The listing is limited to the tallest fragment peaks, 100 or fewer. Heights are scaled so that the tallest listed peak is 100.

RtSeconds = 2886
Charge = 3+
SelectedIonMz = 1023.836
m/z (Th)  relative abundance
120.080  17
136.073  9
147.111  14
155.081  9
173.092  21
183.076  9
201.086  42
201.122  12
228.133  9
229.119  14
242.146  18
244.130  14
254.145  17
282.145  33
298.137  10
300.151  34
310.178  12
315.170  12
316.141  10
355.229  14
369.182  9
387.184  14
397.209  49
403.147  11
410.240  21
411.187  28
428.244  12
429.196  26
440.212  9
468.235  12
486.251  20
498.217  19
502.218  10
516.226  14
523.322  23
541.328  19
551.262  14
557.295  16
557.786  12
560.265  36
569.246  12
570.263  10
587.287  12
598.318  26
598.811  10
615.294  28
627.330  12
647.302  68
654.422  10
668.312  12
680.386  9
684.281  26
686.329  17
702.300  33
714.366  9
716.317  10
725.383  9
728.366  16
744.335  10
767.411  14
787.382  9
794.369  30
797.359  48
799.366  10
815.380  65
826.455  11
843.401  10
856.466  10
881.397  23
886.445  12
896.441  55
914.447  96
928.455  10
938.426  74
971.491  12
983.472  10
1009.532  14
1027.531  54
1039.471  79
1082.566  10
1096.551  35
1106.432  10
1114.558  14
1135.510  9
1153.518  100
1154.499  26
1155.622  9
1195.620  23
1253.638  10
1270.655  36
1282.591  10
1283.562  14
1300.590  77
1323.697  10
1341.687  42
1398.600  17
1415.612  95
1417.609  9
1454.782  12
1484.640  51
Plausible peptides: {"EAVESADLVLSVGALLSDFNTGSFSYSYK": 0.99}
Calculated monoisotopic mass: 3068.4866 Da | Bond coverage: 24 of 28 | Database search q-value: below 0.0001 | Precursor neutral mass: 3068.486 Da | Stretches of unproven order: E1-A2, A6-D7, V12-G13, L16-S17
Peak labels: 120.080 imm. F; 136.073 imm. Y; 147.111 y1; 173.092 a2; 183.076 b2-18; 201.086 b2; 201.122 int(LS); 228.133 int(VGA); 229.119 int(VE); 244.130 int(SVG); 282.145 b3-18; 300.151 b3; 310.178 y2; 387.184 int(AVES); 397.209 y3; 403.147 int(ESAD); 411.187 b4-18; 429.196 b4; 498.217 b5-18; 516.226 b5; 560.265 y4; 569.246 b6-18; 647.302 y5; 684.281 b7-18; 702.300 b7; 787.382 a8; 794.369 y6; 797.359 b8-18; 799.366 y14-18(2+); 815.380 b8; 881.397 y7; 886.445 a9; 896.441 b9-18; 914.447 b9; 938.426 y8; 1009.532 b10-18; 1027.531 b10; 1039.471 y9; 1096.551 b11-18; 1114.558 b11; 1135.510 y10-18; 1153.518 y10; 1195.620 b12-18; 1270.655 b13; 1282.591 y11-18; 1283.562 y11-17; 1300.590 y11; 1323.697 b14-18; 1341.687 b14; 1398.600 y12-17; 1415.612 y12; 1454.782 b15; 1484.640 y13-18

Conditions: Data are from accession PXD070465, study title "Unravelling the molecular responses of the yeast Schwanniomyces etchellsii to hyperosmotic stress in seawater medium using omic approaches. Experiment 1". Sample details: organism: Schwanniomyces etchellsii; strain: CECT 11406; material: yeast cells. Protease used: trypsin. Mass spectrometer used: TripleTOF 6600+.